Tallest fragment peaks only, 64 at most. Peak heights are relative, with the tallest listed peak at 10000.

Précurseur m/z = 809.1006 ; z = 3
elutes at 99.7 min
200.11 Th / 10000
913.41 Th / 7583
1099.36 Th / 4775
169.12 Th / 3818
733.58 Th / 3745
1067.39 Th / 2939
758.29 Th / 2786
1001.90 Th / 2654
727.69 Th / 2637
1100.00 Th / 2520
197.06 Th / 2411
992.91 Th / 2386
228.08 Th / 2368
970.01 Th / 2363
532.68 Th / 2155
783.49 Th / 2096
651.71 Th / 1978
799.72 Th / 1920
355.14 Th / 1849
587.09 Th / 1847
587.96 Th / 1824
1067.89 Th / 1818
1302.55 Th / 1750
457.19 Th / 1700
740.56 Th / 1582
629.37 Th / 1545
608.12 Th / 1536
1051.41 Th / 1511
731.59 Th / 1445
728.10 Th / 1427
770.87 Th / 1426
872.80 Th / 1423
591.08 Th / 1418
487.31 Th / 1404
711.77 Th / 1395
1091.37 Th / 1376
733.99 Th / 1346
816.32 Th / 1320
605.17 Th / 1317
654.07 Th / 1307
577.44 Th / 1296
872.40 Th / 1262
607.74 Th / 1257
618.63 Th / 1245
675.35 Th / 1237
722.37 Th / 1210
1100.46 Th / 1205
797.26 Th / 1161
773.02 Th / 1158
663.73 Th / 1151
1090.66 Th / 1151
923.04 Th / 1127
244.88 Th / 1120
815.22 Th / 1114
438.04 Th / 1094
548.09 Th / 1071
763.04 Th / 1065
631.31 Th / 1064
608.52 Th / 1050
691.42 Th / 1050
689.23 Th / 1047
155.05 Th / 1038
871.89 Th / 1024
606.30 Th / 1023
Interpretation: NIPVGTTINNVEM(ox)LPGKGSQIAR
Estimated probability: 99%
Mods: oxidation on M13 | Formula: C103H177N31O34S | Error: +0.2 ppm | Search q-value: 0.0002 | Source protein: Large ribosomal subunit protein uL2 (rplB, Q0K622) | Organism: Cupriavidus necator | Measured neutral mass: 2424.280 Da
Peak assignments: [(487.31, "y4"), (631.31, "y6"), (816.32, "y8"), (913.41, "y9"), (457.19, "y9++"), (1302.55, "y12"), (651.71, "y12++"), (758.29, "y14++"), (815.22, "y15++"), (872.40, "y16++"), (1001.90, "y19++"), (1051.41, "y20++"), (1099.36, "y21++"), (733.58, "y21+++"), (228.08, "b2"), (970.01, "b19++"), (691.42, "b13-H2O++"), (200.11, "a2"), (1090.66, "b21++ or y21-H2O++")]

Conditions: Source species: Cupriavidus necator H16. Cupriavidus necator was grown in bioreactors on different H2:CO2 gas ratios (1:1, 3:1, 8:1) to study single cell protein and PHB production. Cell pellets were sampled on days 0, 1 and 7 for label-free proteomics to compare protein expression across gas ratios and time. Cell lysis and trypsin digestion by pressure cycling; nanoLC 240 min on Ultimate 3000 with Orbitrap Fusion Lumos, data-dependent OT-IT acquisition; label-free quantification in Proteome Discoverer. Experimental condition: strain: H16 (ATCC 17699); material: cell pellet; medium: defined minimal medium DSM 55 modified. The digestion used trypsin. Recorded on Orbitrap Fusion Lumos. Fragment masses are of low resolution, good to about 0.5 m/z.